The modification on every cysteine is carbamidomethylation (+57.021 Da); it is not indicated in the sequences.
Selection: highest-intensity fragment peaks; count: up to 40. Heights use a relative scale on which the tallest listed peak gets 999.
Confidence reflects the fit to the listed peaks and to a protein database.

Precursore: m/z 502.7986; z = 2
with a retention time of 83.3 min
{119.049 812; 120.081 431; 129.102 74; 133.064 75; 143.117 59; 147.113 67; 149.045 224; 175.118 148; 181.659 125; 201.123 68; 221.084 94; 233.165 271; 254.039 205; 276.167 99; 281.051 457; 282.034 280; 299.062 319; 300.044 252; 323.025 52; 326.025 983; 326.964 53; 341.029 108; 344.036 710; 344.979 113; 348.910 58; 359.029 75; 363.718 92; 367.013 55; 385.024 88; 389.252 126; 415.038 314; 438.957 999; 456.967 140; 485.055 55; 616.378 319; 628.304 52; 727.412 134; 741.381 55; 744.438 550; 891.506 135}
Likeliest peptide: LFQNILTR - 99%
Modified residues: none; Molecular formula: C46H77N13O12; Theoretical neutral mass: 1003.5815 Da; Precursor error: +1.2 ppm; Share of listed intensity explained: 25%; Stretches of unproven order: N4-I5
Labelled peaks: {"y6": 744.438, "F immonium": 120.081, "y5": 616.378, "a2": 233.165, "y1": 175.118, "y7": 891.506, "y6-NH3": 727.412, "y3": 389.252, "y2": 276.167, "y6-H2O(2+)": 363.718}

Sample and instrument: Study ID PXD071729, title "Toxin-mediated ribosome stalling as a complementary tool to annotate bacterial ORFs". Species sampled: Mycobacterium tuberculosis H37Rv. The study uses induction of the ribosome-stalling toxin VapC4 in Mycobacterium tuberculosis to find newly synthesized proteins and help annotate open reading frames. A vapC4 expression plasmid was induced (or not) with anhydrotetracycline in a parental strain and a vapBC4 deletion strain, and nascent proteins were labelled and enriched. The protein sample was treated with trypsin for digestion. Spectra were acquired on Orbitrap Eclipse.